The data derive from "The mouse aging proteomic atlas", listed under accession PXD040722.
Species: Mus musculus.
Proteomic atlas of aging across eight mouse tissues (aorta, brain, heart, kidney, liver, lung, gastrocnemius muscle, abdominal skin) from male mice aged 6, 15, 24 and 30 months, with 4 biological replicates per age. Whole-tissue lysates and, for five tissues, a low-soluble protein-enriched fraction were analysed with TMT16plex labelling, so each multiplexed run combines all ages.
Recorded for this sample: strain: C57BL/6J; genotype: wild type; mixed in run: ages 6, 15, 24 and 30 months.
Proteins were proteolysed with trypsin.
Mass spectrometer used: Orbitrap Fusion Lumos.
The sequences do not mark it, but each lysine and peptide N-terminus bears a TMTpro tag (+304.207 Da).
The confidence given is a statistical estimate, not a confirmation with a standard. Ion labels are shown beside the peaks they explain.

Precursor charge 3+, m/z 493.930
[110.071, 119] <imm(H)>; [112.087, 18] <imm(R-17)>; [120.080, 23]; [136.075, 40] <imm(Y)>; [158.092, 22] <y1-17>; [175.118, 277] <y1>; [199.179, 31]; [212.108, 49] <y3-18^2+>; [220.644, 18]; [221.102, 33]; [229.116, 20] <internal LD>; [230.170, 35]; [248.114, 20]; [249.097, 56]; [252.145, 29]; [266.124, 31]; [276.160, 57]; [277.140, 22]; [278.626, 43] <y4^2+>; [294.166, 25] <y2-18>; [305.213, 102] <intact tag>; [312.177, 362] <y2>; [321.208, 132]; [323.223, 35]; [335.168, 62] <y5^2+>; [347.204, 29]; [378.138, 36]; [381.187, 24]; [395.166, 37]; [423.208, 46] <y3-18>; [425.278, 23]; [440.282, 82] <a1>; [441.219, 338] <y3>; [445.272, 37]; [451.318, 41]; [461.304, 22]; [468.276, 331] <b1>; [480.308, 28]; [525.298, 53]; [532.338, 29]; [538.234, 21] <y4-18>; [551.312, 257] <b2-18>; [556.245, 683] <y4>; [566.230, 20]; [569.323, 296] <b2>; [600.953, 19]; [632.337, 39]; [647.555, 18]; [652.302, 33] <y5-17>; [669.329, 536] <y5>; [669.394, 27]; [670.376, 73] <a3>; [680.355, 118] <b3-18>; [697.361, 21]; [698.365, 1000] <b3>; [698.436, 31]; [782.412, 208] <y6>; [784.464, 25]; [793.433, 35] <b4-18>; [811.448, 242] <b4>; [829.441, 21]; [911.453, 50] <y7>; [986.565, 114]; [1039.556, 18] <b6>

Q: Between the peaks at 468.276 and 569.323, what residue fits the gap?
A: The separation is 101.047, consistent with threonine (T) at residue mass 101.048.

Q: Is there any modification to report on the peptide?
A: Negative.

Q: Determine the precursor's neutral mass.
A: From (m/z − 1.00728) × 3 we get 1478.768 Da.

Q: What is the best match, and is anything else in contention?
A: YTELLDEHR [99%]

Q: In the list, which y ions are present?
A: y1, y2, y3, y4, y5, y6 and y7.

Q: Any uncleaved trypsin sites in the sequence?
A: There are none.